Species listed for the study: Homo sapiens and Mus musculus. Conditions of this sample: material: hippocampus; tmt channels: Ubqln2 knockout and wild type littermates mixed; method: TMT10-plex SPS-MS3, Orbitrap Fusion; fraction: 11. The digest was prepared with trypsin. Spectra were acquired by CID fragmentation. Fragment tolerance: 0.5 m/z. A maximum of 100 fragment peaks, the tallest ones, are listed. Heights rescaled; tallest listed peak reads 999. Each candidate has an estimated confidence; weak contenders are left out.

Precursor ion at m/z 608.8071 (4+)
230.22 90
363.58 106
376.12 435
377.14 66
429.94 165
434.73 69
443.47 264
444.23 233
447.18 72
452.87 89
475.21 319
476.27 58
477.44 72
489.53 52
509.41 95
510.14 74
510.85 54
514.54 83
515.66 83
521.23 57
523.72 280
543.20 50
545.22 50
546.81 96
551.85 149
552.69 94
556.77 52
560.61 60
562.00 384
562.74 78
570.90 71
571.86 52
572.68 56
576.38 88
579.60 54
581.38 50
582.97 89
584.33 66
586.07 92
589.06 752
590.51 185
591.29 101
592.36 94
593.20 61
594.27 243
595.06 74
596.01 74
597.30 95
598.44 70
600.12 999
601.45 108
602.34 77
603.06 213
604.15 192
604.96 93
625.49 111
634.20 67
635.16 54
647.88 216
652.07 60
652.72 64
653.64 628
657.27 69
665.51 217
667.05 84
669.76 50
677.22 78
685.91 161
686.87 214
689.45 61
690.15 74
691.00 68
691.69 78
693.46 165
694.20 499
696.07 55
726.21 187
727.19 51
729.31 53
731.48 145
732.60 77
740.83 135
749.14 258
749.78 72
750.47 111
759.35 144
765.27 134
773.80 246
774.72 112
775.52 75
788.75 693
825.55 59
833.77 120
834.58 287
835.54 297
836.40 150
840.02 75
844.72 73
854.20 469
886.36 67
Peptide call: (+229.16)-QYLDHC(+57.02)GNLMNMHNVK(+229.16)
Confidence in the match: 0.99
Runners-up: none in contention
Molecular formula: C98[13C]8H168N28[15N]2O29S3
Calculated monoisotopic mass: 2431.1965 Da
Precursor mass error: +1.2 ppm
Cleavages seen: 11 of 15
Source protein: Cyclin-dependent kinase 18 (Cdk18, Q04899)
Protein positions: 205-220
Precursor neutral mass: 2431.199 Da
Order not shown by the fragments: Q1-Y2, G7-M10
Ion assignments: 376.12 = y1+ | 377.14 = y1+ isotope | 475.21 = y2+ | 476.27 = y2+ isotope | 521.23 = b2+ | 523.72 = b6++ | 562.00 = y12+++ | 589.06 = y3+ | 600.12 = y13+++ or b8-H2O++ | 634.20 = b3+ | 665.51 = y9++ or b9++ | 694.20 = y10++ | 726.21 = y4+ | 727.19 = y4+ isotope | 731.48 = b10++ | 749.14 = b4+ | 773.80 = y11++ | 788.75 = b11++ | 854.20 = b12++ | 886.36 = b5+